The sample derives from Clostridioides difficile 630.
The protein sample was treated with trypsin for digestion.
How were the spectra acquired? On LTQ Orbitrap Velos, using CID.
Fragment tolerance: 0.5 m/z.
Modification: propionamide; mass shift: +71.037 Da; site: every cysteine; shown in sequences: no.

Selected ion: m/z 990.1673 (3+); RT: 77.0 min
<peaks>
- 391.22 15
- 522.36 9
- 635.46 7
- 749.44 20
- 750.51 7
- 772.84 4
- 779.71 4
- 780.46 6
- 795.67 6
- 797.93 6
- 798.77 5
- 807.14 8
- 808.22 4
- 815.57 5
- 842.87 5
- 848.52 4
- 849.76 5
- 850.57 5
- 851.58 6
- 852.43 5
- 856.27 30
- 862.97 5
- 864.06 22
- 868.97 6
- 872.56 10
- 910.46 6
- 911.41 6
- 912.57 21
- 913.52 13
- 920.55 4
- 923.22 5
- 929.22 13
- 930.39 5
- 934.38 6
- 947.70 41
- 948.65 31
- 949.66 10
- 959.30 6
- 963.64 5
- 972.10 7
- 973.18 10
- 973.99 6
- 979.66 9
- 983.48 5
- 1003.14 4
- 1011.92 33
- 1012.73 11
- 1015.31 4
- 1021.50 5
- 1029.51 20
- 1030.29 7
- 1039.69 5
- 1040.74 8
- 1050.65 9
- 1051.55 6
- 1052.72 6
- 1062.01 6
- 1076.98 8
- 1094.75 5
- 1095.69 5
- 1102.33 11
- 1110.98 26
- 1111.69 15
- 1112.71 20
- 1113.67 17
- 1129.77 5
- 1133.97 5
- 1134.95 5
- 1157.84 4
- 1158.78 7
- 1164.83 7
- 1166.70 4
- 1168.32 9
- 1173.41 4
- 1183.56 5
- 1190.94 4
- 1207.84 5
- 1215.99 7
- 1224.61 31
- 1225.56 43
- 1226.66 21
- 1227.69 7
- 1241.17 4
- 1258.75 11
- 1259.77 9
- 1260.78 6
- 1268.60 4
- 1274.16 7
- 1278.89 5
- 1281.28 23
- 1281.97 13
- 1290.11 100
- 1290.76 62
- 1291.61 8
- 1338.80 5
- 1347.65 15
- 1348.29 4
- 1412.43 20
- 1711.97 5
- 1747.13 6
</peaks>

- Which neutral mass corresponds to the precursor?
  2967.480 Da [(m/z − 1.00728) × 3].

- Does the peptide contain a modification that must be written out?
  None to report.

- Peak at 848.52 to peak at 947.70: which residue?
  Delta = 99.18; match: valine (V) (residue mass 99.07).

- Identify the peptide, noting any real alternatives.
  1. DLNYDKVVPLTPTSSILEAYNLMDEK (confident)

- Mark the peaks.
  y3	391.22
y4	522.36
y5	635.46
y7	912.57
y8	983.48
y9	1112.71
y10	1225.56
y15^2	856.27
y18^2	1011.92
b7	848.52
b8	947.70
b10	1157.84
b11	1258.75
b16^2	872.56
b17^2	929.22
b19^2	1029.51
b22^2	1224.61
b23^2	1290.11
b24^2	1347.65
y6 or b6	749.44
y20^2 or b20^2	1110.98
y7+i	913.52
b8+i	948.65
y9+i	1113.67
y10+i	1226.66
b11+i	1259.77

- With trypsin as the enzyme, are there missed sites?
  1 in total, after K6.

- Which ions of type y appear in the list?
  y3, y4, y5, y7, y8, y9, y10, y15 and y18.

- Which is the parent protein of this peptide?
  inorganic diphosphatase (ppaC, Q18D73), residues 69 to 94.

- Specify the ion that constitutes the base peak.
  That peak, m/z 1290.11, is b23^2: the first 23 residues (DLNYDKVVPLTPTSSILEAYNLM), charge 2+.